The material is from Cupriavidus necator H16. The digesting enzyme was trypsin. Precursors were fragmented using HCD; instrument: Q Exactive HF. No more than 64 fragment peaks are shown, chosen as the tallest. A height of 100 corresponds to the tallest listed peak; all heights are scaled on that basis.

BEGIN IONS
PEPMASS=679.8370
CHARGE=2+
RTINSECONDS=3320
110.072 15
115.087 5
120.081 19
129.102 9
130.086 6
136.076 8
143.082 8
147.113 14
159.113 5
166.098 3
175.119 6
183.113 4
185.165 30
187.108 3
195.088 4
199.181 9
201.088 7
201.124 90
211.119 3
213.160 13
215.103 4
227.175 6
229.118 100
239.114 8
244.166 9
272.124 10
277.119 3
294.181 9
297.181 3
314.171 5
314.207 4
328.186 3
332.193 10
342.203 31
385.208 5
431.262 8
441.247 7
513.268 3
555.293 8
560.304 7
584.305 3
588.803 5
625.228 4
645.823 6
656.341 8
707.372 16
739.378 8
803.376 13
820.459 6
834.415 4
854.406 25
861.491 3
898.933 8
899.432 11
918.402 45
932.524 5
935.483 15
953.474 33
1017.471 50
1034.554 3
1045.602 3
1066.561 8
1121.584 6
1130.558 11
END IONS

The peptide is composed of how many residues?
11 amino acid residues.

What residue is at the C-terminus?
Lysine [K].

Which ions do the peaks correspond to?
120.081 -> imm F, 129.102 -> y1-H2O, 130.086 -> y1-NH3, 147.113 -> y1, 185.165 -> internal-IV-CO, 187.108 -> internal-VD-CO, 199.181 -> internal-LI-CO, 201.124 -> a2, 213.160 -> internal-IV, 215.103 -> internal-VD, 227.175 -> internal-LI, 229.118 -> b2, 294.181 -> y2, 314.207 -> a3, 328.186 -> internal-IVD, 342.203 -> b3, 441.247 -> y3, 555.293 -> y4, 656.341 -> y5, 739.378 -> y6-CH4SO, 803.376 -> y6, 854.406 -> y7-CH4SO, 918.402 -> y7, 953.474 -> y8-CH4SO, 1017.471 -> y8, 1066.561 -> y9-CH4SO, 1130.558 -> y9

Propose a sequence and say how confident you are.
DLIVDM(ox)TNFFK (prob. 0.99)

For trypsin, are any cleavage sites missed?
The peptide contains none.